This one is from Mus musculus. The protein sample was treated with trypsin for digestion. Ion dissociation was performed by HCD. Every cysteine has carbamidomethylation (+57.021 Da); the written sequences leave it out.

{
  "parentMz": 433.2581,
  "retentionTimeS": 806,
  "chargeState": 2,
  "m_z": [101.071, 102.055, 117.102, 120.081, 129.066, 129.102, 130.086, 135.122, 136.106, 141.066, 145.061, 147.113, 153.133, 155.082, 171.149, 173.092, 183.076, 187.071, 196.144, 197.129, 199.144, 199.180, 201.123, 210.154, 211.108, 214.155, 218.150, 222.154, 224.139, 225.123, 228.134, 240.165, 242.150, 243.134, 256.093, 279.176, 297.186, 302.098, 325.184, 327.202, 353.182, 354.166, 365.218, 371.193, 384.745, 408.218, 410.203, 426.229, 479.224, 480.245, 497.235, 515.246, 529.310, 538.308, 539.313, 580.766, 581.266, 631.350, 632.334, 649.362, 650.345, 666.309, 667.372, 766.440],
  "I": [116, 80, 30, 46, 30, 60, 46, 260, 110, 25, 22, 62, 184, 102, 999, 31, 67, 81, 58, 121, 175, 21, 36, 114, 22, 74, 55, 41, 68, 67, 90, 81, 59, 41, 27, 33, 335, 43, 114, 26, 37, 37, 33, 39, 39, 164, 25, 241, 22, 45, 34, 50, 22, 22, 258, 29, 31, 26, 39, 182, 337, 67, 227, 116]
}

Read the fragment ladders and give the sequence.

The precursor sits at m/z 433.2581 with charge 2+, so the neutral mass is 864.502 Da.

y series, read from the C-terminus, beginning at water plus a proton (19.018):
y1 153.133: +134.115 = K(+6.02)
y2 240.165: +87.032 = S
y3 297.186: +57.021 = G
y4 426.229: +129.043 = E
y5 539.313: +113.084 = L/I
y6 667.372: +128.059 = Q
y7 766.440: +99.068 = V
Intact peptide (MH+) less the final y ion: 99.07 = V

From a start of one proton (1.007), the b ions read from the N-terminal end:
b2 199.144: +198.137 = a mass that would fit V + V
b3 327.202: +128.058 = Q

For the matched peptide, VVQLEGSK(+6.02), the calculated mass is 864.501 Da. Caveat: nothing in these steps tells L from I.

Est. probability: 0.99
Labelled peaks: 153.133 is y1 +K(+6.02) | 240.165 is y2 +S | 297.186 is y3 +G | 426.229 is y4 +E | 539.313 is y5 +L | 667.372 is y6 +Q | 766.440 is y7 +V | 199.144 is b2 +VV | 327.202 is b3 +Q | 135.122 is y1-H2O | 136.106 is y1-NH3 | 222.154 is y2-H2O | 279.176 is y3-H2O | 408.218 is y4-H2O | 649.362 is y6-H2O | 650.345 is y6-NH3 | 325.184 is y6-H2O++ | 171.149 is a2 | 145.061 is int(GS) | 187.071 is int(EG) | 214.155 is int(QL-CO) | 225.123 is int(LE-H2O) | 228.134 is int(VQ) | 242.150 is int(QL) | 243.134 is int(LE) | 353.182 is int(QLE-H2O) | 371.193 is int(QLE) | 101.071 is immonium Q | 102.055 is immonium E